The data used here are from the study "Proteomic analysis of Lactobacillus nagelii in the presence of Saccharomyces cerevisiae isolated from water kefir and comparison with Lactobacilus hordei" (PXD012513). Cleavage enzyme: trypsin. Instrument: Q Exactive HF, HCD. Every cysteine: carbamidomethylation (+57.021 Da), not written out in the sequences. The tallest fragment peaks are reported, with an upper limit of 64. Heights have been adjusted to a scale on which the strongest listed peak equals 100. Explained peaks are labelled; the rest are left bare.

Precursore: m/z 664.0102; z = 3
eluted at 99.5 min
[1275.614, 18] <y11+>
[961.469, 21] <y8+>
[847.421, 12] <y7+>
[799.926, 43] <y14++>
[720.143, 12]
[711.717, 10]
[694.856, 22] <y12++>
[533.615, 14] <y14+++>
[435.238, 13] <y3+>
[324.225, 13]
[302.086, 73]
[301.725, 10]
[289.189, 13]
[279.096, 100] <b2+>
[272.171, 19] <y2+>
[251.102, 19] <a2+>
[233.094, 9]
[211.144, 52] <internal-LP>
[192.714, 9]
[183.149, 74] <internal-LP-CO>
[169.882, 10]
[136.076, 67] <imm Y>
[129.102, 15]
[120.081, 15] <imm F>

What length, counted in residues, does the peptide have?
17 amino acid residues.

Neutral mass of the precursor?
Using (m/z − 1.00728) × 3, the mass is 1989.009 Da.

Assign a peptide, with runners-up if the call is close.
YDLPILTNVNFGHAYPR, secure, 99%